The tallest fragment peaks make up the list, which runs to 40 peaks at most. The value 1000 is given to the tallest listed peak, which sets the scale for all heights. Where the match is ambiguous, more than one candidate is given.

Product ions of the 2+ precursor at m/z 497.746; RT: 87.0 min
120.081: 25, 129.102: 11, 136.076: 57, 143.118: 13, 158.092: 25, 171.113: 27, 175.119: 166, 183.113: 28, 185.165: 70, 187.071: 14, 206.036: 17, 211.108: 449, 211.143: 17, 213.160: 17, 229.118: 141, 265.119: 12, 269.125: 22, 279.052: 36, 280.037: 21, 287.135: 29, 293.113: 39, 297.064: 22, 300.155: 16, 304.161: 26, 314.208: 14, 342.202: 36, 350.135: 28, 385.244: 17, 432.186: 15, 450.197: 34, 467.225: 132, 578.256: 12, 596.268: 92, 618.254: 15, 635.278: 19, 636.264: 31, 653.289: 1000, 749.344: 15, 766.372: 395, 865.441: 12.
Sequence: [+42.0106]-SVLGEYER (confidence 99%)
Modifications: acetylation on the N-terminus; From protein: Serine/threonine-protein kinase Nek9 (NEK9, Q8TD19); Protein positions: 2-9; Protein's organism: Homo sapiens
Annotation: 653.289: y5; 211.108: b2-H2O; 766.372: y6; 175.119: y1; 229.118: b2; 467.225: y3; 596.268: y4; 185.165: int(VL-CO); 136.076: imm(Y); 293.113: int(EY); 342.202: b3; 450.197: y3-NH3; 636.264: y5-NH3; 287.135: y2-NH3; 350.135: int(GEY); 171.113: int(LG); 304.161: y2; 158.092: y1-NH3; 635.278: y5-H2O; 213.160: int(VL); 300.155: int(LGE); 749.344: y6-NH3; 187.071: int(GE); 314.208: a3; 143.118: int(LG-CO); 865.441: y7; 265.119: int(EY-CO); 578.256: y4-H2O

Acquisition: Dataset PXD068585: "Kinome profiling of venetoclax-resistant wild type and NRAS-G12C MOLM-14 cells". The sample was sourced from Homo sapiens. Recorded for this sample: strain: MOLM-14; material: cells; genotype: NRAS G12C; extract: multiplexed kinase inhibitor bead enrichment. Cleaved with trypsin. Spectra were recorded on Q Exactive HF using HCD fragmentation.